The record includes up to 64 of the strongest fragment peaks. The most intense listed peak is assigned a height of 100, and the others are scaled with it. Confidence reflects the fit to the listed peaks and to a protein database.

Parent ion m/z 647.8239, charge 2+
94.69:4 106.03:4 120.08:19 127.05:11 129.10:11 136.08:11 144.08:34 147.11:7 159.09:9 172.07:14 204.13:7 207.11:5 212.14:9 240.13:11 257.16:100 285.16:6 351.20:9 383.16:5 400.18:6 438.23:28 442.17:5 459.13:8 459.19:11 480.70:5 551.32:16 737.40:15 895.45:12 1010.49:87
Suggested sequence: (cam)-NIDASWLSFGK (strong, 90%)
PTMs: carbamidomethylation on the N-terminus
Molecular formula: C59H87N15O18
Calculated mass: 1293.6354 Da
Precursor mass error: -1.6 ppm
Intensity explained: 80%
Cleavages seen: 9 of 10
Source protein: SusC-like TonB-dependent receptor (Fjoh_0403, A5FMY7)
Location: 683-693
Organism: Flavobacterium johnsoniae
Measured neutral mass: 1293.633 Da
Residues whose order the peaks leave open: A4-S5
Fragment annotation:
147.11	y1 +K
204.13	y2 +G
351.20	y3 +F
438.23	y4 +S
551.32	y5 +L
737.40	y6 +W
1010.49	y9 +DAS
172.07	b1 +(cam)-N
285.16	b2 +I
400.18	b3 +D
129.10	y1-H2O
383.16	b3-NH3
144.08	a1
257.16	a2
120.08	immonium F
159.09	immonium W

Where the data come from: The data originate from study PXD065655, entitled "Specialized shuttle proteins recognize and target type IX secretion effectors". The specimen is from Flavobacterium johnsoniae. Cells cross-linked with DSSO, lysed in DDM, anti-GFP agarose pull-down, short SDS-PAGE stacking, in-gel trypsin digest; nanoLC C18 50 cm, Q Exactive Plus, data-dependent top-10 HCD, label-free quantification. Sample details: strain: CJ1827 (streptomycin-resistant derivative of ATCC 17061); material: cell lysate; medium: Casitone Yeast Extract (CYE); extract: anti-GFP co-immunoprecipitation after DSSO cross-linking. Enzyme: trypsin. What were the spectra measured on? Q Exactive Plus. Charge deconvolution was applied to those fragments whose charge was readable.